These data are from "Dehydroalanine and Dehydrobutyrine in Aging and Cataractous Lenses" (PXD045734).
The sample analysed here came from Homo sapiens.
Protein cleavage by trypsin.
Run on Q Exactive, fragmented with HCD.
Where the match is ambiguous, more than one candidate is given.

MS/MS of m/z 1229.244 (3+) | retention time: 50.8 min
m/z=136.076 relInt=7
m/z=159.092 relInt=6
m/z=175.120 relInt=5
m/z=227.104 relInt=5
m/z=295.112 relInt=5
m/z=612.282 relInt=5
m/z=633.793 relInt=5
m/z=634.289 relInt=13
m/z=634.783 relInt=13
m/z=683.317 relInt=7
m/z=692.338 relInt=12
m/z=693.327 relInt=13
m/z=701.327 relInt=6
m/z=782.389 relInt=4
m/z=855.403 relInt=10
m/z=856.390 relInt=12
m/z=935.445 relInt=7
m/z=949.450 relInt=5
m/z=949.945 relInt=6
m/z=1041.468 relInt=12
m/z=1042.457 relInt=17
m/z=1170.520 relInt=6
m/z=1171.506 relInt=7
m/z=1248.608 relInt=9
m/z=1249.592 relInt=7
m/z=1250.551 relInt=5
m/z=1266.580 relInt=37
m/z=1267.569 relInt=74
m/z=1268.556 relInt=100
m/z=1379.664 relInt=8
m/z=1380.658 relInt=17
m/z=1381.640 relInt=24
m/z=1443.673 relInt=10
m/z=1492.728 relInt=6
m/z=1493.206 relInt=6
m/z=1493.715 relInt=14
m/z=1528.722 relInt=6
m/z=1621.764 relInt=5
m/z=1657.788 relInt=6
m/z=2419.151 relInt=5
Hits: {"VEGGTWAVYERPNFAGYMYILPQ(+0.98)GEYPEYQ(+0.98)R": "45%", "VEGGTWAVYERPN(+0.98)FAGYMYILPQGEYPEYQ(+0.98)R": "25%"}
The doubt is over which residue is modified.
Measured neutral mass: 3684.710 Da
Identified fragments for the leading candidate:
  175.120 y1
  693.327 y5
  856.390 y6
  1042.457 y8
  1171.506 y9
  1268.556 y10
  634.783 y10^2
  1381.640 y11
  1657.788 y13
  1443.673 y23^2
  1493.206 y24^2
  1528.722 y25^2
  1621.764 y26^2
  701.327 b7
  1248.608 b11
  949.450 b17^2
  1250.551 y10-H2O
  612.282 b6-H2O
  683.317 b7-H2O
  782.389 b8-H2O
  227.104 internal PQ(+0.98)
  295.112 internal YM
  136.076 immonium Y
  159.092 immonium W
  949.945 b17^2 13C
  1493.715 y24^2 13C